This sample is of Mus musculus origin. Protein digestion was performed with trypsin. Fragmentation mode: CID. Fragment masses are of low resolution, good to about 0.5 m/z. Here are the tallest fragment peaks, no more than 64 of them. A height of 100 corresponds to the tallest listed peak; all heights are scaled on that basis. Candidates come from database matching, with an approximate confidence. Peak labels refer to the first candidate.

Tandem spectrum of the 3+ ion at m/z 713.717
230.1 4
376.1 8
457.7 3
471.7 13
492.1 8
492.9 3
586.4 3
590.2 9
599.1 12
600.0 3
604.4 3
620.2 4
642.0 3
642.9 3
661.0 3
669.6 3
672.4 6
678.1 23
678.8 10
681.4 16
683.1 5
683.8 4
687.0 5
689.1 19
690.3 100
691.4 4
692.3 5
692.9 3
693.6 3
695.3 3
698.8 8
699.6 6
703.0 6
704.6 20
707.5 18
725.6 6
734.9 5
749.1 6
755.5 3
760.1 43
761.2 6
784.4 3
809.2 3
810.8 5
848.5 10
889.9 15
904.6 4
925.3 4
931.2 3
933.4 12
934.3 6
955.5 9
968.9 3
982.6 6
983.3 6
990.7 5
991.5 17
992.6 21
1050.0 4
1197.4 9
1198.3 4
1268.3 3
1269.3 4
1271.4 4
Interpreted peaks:
760.1  y7+
1197.4  y11+
599.1  y11++
725.6  y13++
810.8  y15++
889.9  y17++
590.2  b4+
689.1  b5+
471.7  b7++
690.3  b11++
784.4  b13++
848.5  b14++
933.4  b16++
681.4  b11-H2O++
707.5  parent-H2O+++
761.2  y7+ isotope
1198.3  y11+ isotope
Putative peptide: (+229.16)-MGTAVPRPPQDMGQLGVR
ID confidence: 0.99
Other contenders: none found
PTMs: a TMT 6/10/11-plex tag on the N-terminus
Formula: C88[13C]4H156N27[15N]O26S2
Monoisotopic mass: 2138.1292 Da
Explained intensity: 52%
Backbone bonds with an ion: 9 of 17
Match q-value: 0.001
Protein match: Splicing factor 3B subunit 2 (Sf3b2, Q3UJB0)
Position in protein: 182-199
Species: Mus musculus
Measured neutral mass: 2138.129 Da
Order not fixed by the main ion series: G2-T3, P6-R7, P8-D11, M12-G13, L15-G16, V17-R18